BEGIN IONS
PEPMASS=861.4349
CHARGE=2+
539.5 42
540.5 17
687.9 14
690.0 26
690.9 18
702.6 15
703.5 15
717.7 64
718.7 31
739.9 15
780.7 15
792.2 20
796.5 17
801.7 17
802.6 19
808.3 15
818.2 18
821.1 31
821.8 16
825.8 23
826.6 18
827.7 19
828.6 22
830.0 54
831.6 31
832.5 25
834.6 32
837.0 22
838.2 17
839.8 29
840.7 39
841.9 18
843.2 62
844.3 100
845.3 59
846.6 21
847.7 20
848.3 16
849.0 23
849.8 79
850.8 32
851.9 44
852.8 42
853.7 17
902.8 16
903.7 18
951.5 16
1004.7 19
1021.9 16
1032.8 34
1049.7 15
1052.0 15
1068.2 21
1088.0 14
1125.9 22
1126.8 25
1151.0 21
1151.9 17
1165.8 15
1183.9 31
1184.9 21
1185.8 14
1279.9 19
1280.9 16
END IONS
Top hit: PM[Oxidation]VVETFAEYPPLGR - 99%
Modified residues: oxidation on M2 | Molecular formula: C79H120N18O23S | Calculated mass: 1720.8494 Da | Mass error: +3.4 ppm | Intensity explained: 12% | Order taken from the database: P1-V3, E5-T6, F7-A8, P11-R15
Peak identities:
539.5,y5
540.5,y5 iso1
690.0,y12 2+
702.6,y6
802.6,b7-H2O
831.6,y7
1049.7,y9
1279.9,y11
1280.9,y11 iso1

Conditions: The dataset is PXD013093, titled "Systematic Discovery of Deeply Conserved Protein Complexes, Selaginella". Origin (species): Selaginella moellendorffii. Experimental condition: run type: fraction series; material: green tissue; extract: native protein extract, size exclusion chromatography; fraction: SEC fraction 05. Digestion enzyme: trypsin. The instrument used was Orbitrap Fusion Lumos. Low-resolution MS/MS; allow 0.5 m/z on fragment masses.